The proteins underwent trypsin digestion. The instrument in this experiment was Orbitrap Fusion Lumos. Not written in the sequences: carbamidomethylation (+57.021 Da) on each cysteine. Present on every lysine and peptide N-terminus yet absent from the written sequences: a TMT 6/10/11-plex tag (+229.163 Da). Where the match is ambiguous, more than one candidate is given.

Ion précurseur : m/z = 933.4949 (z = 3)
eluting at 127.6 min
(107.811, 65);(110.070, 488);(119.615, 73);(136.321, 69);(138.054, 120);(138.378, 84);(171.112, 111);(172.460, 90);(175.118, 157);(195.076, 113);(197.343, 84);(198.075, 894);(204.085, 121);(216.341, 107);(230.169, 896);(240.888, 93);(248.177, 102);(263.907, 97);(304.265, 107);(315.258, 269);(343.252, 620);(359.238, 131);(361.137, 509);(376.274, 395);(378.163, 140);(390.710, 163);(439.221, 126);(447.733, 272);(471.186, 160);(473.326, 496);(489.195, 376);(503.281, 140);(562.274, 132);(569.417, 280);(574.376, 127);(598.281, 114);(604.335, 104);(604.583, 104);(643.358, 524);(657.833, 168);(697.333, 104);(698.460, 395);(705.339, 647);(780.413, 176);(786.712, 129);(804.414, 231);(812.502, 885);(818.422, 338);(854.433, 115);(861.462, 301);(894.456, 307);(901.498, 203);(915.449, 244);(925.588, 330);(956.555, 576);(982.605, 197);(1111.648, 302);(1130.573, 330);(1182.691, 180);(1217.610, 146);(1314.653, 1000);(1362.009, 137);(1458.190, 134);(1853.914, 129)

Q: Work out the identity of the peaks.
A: 175.118 y1 +R, 359.238 y3 +AI, 804.414 y7, 1130.573 y10 +PTQ, 1217.610 y11 +S, 1314.653 y12 +P, 657.833 y12++, 343.252 b1 +I, 569.417 b3 +LL, 698.460 b4 +E, 812.502 b5 +N, 925.588 b6 +L, 982.605 b7 +G, 1111.648 b8 +E, 1182.691 b9 +A, 915.449 y8-NH3, 315.258 a1, 598.281 internal-PSPTQS, 230.169 intact tag

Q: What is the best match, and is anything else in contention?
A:
1. ILLENLGEASSQPSPTQSTQEAIR (confidence 99%)

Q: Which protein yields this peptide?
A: Vacuolar protein sorting 13 homolog C (VPS13C, A0ABI7ZRU8), residues 1859 to 1882.

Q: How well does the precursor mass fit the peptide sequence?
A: Calculation gives m/z 933.4960, hence an error of -1.1 ppm.